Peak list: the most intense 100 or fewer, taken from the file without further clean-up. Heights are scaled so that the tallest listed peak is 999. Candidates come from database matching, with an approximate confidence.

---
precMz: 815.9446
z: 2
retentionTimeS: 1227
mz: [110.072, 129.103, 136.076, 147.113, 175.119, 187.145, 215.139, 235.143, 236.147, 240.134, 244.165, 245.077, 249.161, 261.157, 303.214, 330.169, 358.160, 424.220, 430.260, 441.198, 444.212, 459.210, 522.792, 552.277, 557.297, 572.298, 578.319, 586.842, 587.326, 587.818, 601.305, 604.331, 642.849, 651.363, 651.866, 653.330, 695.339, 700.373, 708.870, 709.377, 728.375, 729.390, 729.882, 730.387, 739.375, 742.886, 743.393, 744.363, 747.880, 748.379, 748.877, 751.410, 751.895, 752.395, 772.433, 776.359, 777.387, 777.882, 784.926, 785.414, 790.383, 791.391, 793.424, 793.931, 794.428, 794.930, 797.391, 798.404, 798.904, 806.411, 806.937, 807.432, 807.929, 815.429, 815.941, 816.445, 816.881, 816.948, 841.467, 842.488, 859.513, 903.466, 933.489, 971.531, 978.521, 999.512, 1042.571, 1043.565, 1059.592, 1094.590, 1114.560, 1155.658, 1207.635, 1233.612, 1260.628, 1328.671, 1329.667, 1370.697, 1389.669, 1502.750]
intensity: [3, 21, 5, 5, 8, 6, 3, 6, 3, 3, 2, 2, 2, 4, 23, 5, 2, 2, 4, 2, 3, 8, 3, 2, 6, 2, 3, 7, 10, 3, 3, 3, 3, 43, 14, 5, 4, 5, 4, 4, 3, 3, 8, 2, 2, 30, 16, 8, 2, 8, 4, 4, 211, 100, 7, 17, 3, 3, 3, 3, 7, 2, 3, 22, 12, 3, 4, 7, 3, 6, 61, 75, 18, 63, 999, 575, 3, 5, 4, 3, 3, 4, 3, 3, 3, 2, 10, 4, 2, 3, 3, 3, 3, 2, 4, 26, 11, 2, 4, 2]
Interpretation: TLDEIAEVSRVDRK (0.99)
Molecular formula: C68H119N21O25 | Bonds covered: 7 of 13 | From protein: Transcription initiation factor IIB (tfb, Q6M176) | Protein positions: 213-226 | Organism: Methanococcus maripaludis | Residues the ladder does not order: T1-L2, A6-E7, V8-D12
Annotation: 129.103 is y1-H2O, 147.113 is y1, 187.145 is a2, 215.139 is b2, 245.077 is internal DE, 303.214 is y2, 330.169 is b3, 358.160 is internal LDE, 430.260 is y7(2+), 441.198 is b4-H2O, 459.210 is b4, 572.298 is b5, 586.842 is y10(2+), 642.849 is y11-NH3(2+), 651.363 is y11(2+), 651.866 is y11(2+) isotope, 708.870 is y12(2+), 709.377 is y12(2+) isotope, 742.886 is b13(2+), 743.393 is b13(2+) isotope, 806.937 is prec-H2O(2+), 807.432 is prec-NH3(2+), 807.929 is prec-NH3(2+) isotope, 815.941 is prec(2+), 816.445 is prec(2+) isotope, 816.948 is prec(2+) 2nd isotope, 842.488 is y7-NH3, 859.513 is y7, 971.531 is y8-NH3, 1042.571 is y9-NH3, 1043.565 is y9-NH3 isotope, 1059.592 is y9, 1155.658 is y10-NH3, 1328.671 is b12, 1329.667 is b12 isotope
Probably mixed in: KLEDELLHTQYNK [z=2] - 261.157 is y2, 424.220 is y3, 552.277 is y4, 653.330 is y5, 790.383 is y6, 841.467 is b7, 903.466 is y7, 978.521 is b8, 1207.635 is b10, 1260.628 is y10, 1370.697 is b11, 1389.669 is y11, 1502.750 is y12

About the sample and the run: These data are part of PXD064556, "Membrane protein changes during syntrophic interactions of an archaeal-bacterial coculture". The study covers Nitratidesulfovibrio vulgaris str. Hildenborough and Methanococcus maripaludis S2. Sample details: treatment: monoculture; material: whole cells; medium: CCMA medium, anaerobic, 37 °C; time: stationary phase. Proteins were subjected to digestion with trypsin. Mass spectrometer Orbitrap Exploris 480, fragmentation HCD.